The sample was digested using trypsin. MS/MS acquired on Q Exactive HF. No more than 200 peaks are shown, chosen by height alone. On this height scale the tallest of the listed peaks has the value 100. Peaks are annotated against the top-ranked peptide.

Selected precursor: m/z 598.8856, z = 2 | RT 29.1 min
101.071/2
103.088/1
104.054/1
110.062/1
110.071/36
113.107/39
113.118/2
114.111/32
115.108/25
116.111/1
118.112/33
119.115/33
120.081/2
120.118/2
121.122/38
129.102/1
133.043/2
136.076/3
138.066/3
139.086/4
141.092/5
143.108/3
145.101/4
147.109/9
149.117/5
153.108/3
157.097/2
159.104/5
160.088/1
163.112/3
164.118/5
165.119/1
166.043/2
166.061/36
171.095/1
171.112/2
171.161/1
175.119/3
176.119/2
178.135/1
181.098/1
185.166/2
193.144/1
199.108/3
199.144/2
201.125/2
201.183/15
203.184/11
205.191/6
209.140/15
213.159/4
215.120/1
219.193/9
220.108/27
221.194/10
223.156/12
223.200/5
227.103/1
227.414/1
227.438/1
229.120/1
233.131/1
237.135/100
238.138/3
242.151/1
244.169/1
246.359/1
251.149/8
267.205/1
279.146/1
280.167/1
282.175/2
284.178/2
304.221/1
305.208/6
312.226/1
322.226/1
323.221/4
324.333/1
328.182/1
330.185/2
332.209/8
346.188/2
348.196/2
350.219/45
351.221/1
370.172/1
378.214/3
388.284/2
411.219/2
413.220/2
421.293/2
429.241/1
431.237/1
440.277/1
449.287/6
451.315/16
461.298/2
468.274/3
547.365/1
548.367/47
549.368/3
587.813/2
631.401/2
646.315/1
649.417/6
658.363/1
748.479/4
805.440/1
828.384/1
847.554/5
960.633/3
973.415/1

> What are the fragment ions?
110.071 is imm. H, 113.107 is reporter ion, 113.118 is reporter ion, 114.111 is reporter ion, 115.108 is reporter ion, 116.111 is reporter ion, 118.112 is reporter ion, 119.115 is reporter ion, 120.118 is reporter ion, 121.122 is reporter ion, 171.112 is internal TP-CO, 181.098 is internal TP-H2O, 185.166 is internal IV-CO, 199.108 is internal TP, 199.144 is internal VV, 201.125 is internal VT, 209.140 is a2, 213.159 is internal IV, 223.156 is internal HI-CO, 237.135 is b2, 238.138 is b2 isotope, 251.149 is internal HI, 312.226 is internal IVV, 322.226 is a3, 332.209 is b3-H2O, 350.219 is b3, 351.221 is b3 isotope, 421.293 is a4, 449.287 is b4, 451.315 is y1, 548.367 is y2, 549.368 is y2 isotope, 631.401 is b6-H2O, 649.417 is y3, 748.479 is y4, 847.554 is y5, 960.633 is y6

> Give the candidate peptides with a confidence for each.
- VHIVVTPK(itraq8) | 99%

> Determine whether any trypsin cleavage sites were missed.
No site was missed.

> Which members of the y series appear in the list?
y1, y2, y3, y4, y5 and y6.

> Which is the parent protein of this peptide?
Collagen type XII alpha 1 chain (COL12A1, A0A452F8J7), residues 2647 to 2654; it is shared, with other genes numbering 2.